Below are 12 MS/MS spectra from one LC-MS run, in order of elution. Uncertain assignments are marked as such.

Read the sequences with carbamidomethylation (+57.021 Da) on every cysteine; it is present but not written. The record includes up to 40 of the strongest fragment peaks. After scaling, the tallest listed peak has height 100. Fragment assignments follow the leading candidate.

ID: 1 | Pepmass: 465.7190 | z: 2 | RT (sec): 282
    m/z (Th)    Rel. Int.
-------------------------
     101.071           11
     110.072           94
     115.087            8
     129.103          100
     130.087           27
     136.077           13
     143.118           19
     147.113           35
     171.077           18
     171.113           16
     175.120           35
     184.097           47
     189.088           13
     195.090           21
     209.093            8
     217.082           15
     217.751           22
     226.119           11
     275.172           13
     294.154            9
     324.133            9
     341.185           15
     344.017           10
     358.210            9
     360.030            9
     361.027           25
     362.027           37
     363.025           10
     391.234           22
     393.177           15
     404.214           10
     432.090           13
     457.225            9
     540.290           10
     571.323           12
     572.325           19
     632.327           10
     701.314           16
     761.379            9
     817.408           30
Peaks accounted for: -
Peptide call: no peptide assigned

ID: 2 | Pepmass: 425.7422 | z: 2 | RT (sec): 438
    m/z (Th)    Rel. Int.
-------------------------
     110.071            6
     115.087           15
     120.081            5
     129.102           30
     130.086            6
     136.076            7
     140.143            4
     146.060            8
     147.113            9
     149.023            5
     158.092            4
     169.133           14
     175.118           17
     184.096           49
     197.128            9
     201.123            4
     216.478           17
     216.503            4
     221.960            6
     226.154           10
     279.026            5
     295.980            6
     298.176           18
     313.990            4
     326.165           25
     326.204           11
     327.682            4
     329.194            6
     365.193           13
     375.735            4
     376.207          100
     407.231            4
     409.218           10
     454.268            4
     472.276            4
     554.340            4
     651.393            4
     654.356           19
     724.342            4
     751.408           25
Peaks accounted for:
y1-NH3 158.092
a2 169.133
y1 175.118
b2 197.128
y5 2+ 327.682
y3 329.194
y6 2+ 376.207
b3-H2O 407.231
y4-NH3 409.218
y5 654.356
y6 751.408
Peptide call: VPK(+100.02)PGPR (confidence 0.65)

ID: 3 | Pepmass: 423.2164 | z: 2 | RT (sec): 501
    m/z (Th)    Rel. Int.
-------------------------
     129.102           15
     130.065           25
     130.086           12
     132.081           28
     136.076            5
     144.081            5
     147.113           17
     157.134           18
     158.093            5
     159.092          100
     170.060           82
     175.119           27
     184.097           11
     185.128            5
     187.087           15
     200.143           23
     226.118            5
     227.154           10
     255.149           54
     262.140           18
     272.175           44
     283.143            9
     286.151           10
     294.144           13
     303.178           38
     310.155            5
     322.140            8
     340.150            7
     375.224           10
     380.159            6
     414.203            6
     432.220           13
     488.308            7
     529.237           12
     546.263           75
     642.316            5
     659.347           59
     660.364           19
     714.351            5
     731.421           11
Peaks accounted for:
internal IA-CO 157.134
y1-NH3 158.093
imm. W 159.092
y1 175.119
internal IA 185.128
a2 272.175
y2-NH3 286.151
y2 303.178
prec-H2O 2+ 414.203
y5-NH3 529.237
y5 546.263
y6-NH3 642.316
y6 659.347
Peptide call: WIADGQR (confidence 0.80)

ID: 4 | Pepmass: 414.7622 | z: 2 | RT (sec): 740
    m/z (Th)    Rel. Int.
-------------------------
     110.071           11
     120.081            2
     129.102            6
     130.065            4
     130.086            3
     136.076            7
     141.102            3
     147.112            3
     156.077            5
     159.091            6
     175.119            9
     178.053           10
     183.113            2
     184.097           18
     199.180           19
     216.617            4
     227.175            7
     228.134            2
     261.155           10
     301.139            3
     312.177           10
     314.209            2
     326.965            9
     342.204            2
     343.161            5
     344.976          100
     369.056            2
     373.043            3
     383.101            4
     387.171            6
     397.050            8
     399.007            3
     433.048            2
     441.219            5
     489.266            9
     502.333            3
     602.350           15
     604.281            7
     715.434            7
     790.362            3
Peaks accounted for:
y1-H2O 129.102
y1-NH3 130.086
y1 147.112
a2 199.180
b2 227.175
y3 261.155
internal K(+100.02)GG 343.161
y4 489.266
y5 602.350
y6 715.434
Peptide call: LLIK(+100.02)GGK (confidence 0.70) / LLLK(+100.02)GGK (confidence 0.20)
Mass alone cannot separate the I and L versions.

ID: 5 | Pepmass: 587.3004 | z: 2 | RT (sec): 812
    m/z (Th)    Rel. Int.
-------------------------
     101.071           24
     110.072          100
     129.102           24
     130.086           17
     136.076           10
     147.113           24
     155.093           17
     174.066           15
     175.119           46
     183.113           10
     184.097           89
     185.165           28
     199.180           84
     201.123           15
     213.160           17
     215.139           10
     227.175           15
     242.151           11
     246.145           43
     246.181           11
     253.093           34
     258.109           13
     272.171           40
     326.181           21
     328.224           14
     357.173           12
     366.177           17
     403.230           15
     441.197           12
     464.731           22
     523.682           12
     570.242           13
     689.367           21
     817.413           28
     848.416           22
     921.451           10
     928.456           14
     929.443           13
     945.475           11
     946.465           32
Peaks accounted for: -
Peptide call: unknown

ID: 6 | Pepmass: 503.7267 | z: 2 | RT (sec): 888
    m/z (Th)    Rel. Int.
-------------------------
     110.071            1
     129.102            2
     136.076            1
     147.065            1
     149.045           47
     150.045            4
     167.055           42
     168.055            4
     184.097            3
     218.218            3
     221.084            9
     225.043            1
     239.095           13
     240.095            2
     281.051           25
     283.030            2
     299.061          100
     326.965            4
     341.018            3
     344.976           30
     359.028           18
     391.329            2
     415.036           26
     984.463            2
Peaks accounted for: -
Peptide call: unknown

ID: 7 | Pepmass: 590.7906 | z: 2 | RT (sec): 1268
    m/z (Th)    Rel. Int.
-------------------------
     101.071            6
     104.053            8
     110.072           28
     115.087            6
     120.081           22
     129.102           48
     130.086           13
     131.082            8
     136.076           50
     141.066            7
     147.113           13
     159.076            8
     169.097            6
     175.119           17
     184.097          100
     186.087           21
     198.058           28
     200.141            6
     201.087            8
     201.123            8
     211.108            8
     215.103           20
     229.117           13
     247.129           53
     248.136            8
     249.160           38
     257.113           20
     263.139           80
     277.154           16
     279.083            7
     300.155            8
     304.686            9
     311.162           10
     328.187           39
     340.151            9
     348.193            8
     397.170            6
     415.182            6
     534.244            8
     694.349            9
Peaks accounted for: -
Peptide call: not identified

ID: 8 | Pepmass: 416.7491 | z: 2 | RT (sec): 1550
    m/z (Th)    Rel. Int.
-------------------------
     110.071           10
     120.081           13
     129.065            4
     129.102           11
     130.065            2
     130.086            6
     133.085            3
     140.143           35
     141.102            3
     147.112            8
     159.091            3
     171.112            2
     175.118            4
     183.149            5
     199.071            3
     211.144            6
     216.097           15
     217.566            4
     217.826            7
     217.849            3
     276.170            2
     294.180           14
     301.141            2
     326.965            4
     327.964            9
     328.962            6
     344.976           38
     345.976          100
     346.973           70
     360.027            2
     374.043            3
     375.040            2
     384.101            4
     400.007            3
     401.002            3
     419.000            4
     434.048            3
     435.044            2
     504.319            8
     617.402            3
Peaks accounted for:
imm. F 120.081
y1-H2O 129.102
y1-NH3 130.086
y1 147.112
b2-NH3 199.071
b2 216.097
y2-H2O 276.170
y2 294.180
y4 504.319
y5 617.402
Peptide call: TNLPIFK (confidence 0.80)

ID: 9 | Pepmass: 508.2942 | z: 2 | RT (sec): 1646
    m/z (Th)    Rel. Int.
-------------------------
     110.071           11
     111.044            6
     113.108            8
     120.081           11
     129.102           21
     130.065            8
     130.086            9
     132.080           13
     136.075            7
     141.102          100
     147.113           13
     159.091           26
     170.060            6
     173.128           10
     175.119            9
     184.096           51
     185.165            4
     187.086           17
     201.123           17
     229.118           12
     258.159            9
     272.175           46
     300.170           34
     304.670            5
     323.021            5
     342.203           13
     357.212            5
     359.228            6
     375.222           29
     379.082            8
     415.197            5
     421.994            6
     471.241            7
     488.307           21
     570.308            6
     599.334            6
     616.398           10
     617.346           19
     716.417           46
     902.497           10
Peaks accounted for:
y1-H2O 129.102
y1-NH3 130.086
y1 147.113
imm. W 159.091
a2 272.175
b2 300.170
internal VEL 342.203
y2-H2O 357.212
y2 375.222
internal WVE 415.197
internal ELK(+100.02) 471.241
y3 488.307
y4-H2O 599.334
y4 617.346
y5 716.417
y6 902.497
Peptide call: IWVELK(+100.02)K (confidence 0.99)
Molecular formula: C49H78N10O13
Monoisotopic mass: 1014.5750 Da
Error: -1.1 ppm
Matched intensity: 47%
Backbone bonds with an ion: 6 of 6
Protein match: CCA tRNA nucleotidyltransferase 1, mitochondrial (Trnt1, Q8K1J6)
Protein positions: 238-244

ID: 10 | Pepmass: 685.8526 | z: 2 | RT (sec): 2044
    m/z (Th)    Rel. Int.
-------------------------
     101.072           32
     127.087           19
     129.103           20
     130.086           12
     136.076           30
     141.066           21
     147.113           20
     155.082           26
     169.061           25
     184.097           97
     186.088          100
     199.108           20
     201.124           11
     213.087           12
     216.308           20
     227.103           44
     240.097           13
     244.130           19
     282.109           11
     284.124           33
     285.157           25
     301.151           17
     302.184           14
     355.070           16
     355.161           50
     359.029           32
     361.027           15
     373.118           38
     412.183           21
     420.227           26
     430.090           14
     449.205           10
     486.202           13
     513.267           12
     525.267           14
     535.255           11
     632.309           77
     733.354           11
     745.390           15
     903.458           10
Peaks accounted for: -
Peptide call: unassigned

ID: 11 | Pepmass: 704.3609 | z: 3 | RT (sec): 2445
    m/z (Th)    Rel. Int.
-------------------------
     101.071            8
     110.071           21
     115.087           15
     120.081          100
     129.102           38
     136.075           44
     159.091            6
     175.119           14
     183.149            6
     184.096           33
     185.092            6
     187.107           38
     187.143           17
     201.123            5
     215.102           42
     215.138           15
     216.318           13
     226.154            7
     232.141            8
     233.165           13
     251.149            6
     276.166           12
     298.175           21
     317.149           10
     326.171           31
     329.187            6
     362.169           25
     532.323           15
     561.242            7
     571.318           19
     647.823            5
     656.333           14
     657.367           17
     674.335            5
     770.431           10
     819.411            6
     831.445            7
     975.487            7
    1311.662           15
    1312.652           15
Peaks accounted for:
imm. Y 136.075
imm. W 159.091
y1 175.119
y6 2+ 329.187
b4 561.242
y6 657.367
b5 674.335
y10 975.487
Peptide call: M(+15.99)WNLIVLSYGSSSPALSNR (confidence 0.65)

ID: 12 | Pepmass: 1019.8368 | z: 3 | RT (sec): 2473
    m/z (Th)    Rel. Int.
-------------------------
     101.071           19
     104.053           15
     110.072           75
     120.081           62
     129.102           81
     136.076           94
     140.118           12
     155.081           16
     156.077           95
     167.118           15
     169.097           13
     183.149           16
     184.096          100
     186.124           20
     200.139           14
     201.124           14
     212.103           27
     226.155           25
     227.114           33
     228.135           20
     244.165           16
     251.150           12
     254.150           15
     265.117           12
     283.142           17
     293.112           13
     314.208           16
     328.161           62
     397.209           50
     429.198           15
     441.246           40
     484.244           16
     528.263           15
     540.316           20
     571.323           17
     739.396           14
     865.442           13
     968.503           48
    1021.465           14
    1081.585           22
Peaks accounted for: -
Peptide call: unassigned

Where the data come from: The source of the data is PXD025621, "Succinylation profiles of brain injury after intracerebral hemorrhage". Species of origin: Mus musculus. Brain tissue lysed in urea buffer with nicotinamide and trichostatin A, trypsin-digested, succinyllysine peptides enriched with antibody beads, C18 ZipTip desalting; EASY-nLC 1200 reverse-phase gradient, Q Exactive HF(-X) data-dependent HCD, label-free quantification. Recorded for this sample: strain: C57BL/6; material: brain tissue; treatment: sham (saline injection); time: 3 days after surgery; extract: succinyllysine-enriched peptides. Digestion of the proteins employed trypsin. Recorded with HCD fragmentation (instrument: Q Exactive HF).